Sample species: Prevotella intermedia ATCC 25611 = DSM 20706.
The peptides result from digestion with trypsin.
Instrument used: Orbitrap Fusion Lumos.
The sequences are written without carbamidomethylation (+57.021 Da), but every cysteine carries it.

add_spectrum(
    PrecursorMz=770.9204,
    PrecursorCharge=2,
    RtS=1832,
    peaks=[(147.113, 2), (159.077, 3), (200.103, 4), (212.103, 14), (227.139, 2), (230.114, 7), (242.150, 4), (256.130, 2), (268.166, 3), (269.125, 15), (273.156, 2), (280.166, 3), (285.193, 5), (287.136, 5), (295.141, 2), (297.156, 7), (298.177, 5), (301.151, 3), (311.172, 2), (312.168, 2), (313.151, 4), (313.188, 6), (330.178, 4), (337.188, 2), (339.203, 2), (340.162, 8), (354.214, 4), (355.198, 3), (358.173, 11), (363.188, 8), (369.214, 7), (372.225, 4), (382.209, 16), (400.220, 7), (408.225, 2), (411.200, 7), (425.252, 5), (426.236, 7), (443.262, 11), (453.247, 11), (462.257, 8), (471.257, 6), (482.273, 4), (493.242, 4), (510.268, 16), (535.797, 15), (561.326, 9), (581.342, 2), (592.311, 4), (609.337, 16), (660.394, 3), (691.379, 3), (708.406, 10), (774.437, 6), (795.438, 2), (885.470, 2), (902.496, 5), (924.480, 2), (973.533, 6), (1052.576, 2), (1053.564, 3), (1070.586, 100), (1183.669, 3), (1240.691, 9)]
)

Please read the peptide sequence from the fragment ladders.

Since the precursor at m/z 770.9204 has charge 2+, its neutral mass is 1539.826 Da.

y series | from C-terminus | start H2O + H+ (19.018):
y1 147.113: +128.095 = K
y3 363.188: +216.075 = a gap that fits D + T, or E + S (order open)
y4 462.257: +99.069 = V
y5 561.326: +99.069 = V
y6 660.394: +99.068 = V
y7 774.437: +114.043 = N
y8 902.496: +128.059 = Q
y9 973.533: +71.037 = A
y10 1070.586: +97.053 = P
y11 1183.669: +113.083 = L/I
y12 1240.691: +57.022 = G
MH+ minus the last y ion: 300.14 = an unread stretch

Take a proton (1.007) as the start and read the b series from the N-terminus:
b2 159.077: +158.070 = a gap that fits A + S, or G + T (order open)
b3 230.114: +71.037 = A
b4 301.151: +71.037 = A
b5 358.173: +57.022 = G
b6 471.257: +113.084 = L/I

These singly charged ions give only part of the sequence: (158.070 Da)AAGLPAQNVVV(216.075 Da)K. I and L are not distinguished.

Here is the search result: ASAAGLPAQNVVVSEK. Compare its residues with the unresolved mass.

158.070 = AS (calculated 158.069)
216.075 = SE (calculated 216.075)
Calculated mass 1539.826 Da; observed 1539.826 Da.

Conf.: secure, 99%
Fragment ions:
147.113  y1
159.077  b2
200.103  internal AQ
212.103  b3-H2O
230.114  b3
242.150  internal AGL
268.166  internal GLP
273.156  a4
287.136  internal SAAG
297.156  internal PAQ
301.151  b4
313.188  internal NVV
330.178  a5
339.203  internal AGLP
340.162  b5-H2O
358.173  b5
363.188  y3
411.200  internal PAQN
443.262  a6
453.247  b6-H2O
462.257  y4
471.257  b6
510.268  internal PAQNV
535.797  y10 2+
561.326  y5
609.337  internal PAQNVV
660.394  y6
774.437  y7
885.470  y8-NH3
902.496  y8
973.533  y9
1052.576  y10-H2O
1053.564  y10-NH3
1070.586  y10
1183.669  y11
1240.691  y12